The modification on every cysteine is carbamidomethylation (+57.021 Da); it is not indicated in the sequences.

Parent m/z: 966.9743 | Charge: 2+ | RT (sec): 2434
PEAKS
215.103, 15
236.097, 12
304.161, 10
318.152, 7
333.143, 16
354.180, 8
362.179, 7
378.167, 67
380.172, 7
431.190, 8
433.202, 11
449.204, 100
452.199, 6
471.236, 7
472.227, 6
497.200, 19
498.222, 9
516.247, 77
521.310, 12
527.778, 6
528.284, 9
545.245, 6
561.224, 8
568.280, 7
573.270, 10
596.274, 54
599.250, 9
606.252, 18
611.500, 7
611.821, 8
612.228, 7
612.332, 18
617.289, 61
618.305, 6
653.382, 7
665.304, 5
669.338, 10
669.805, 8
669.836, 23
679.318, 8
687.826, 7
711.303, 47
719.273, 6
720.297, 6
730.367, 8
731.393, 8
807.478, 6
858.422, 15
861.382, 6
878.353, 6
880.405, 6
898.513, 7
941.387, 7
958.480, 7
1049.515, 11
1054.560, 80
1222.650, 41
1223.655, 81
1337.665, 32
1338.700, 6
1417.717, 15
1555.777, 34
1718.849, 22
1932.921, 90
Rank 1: DVYAFDPAPVQLTPDER, 99%
Molecular formula: C87H129N21O29 | Monoisotopic mass: 1931.9265 Da | Matched intensity: 58% | Species: Caulobacter vibrioides | Observed mass: 1931.934 Da
Ion assignments: [(304.16, "y2"), (516.25, "y4"), (617.29, "y5"), (730.37, "y6"), (858.42, "y7"), (1054.56, "y9"), (527.78, "y9^2+"), (1222.65, "y11"), (611.82, "y11^2+"), (1337.67, "y12"), (669.34, "y12^2+"), (1555.78, "y14"), (1718.85, "y15"), (215.10, "b2"), (378.17, "b3"), (449.20, "b4"), (596.27, "b5"), (711.30, "b6"), (1417.72, "b13"), (498.22, "y4-18"), (431.19, "b4-18"), (861.38, "b8-18"), (568.28, "a5")]

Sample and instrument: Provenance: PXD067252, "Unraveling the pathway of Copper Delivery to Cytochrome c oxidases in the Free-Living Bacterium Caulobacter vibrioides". Taxon: Caulobacter vibrioides NA1000. The sample: strain: NA1000; material: whole cells. Digestion protease: trypsin. The instrument was timsTOF Pro.